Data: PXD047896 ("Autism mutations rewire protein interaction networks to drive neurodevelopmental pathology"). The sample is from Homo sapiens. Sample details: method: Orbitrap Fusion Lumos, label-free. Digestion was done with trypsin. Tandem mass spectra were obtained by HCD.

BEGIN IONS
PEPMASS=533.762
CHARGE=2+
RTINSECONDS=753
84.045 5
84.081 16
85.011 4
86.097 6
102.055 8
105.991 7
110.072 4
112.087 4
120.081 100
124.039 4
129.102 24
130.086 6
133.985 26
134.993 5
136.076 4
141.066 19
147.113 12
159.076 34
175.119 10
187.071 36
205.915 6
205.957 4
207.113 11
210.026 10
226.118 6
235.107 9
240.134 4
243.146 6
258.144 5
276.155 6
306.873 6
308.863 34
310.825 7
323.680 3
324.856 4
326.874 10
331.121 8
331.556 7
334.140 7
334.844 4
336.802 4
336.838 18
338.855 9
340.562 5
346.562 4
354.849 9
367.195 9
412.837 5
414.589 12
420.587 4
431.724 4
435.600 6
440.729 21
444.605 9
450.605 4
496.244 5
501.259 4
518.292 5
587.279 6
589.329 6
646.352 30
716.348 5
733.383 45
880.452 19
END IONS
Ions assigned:
  120.081 F immonium
  733.383 y7
  187.071 b2
  159.076 a2
  646.352 y6
  129.102 y1-H2O
  440.729 y8++
  880.452 y8
  84.081 K-NH3 immonium
  147.113 y1
  207.113 int. FS-CO
  235.107 int. FS
  367.195 y7++
  102.055 E immonium
  334.140 b3
  589.329 y5
  243.146 int. NK
  130.086 y1-NH3
  276.155 y2
  496.244 y9-H2O++
  518.292 y4
  84.045 E-H2O immonium
  258.144 y2-H2O
  431.724 y8-H2O++
  323.680 y6++
Rank 1: GEFSGANKEK
Chance of being right: 0.99
Alternatives: none
Cleavages seen: 7 of 9 | Organism: Homo sapiens | Specificity: one end was not made by the enzyme | Order taken from the database: G1-E2, N7-K8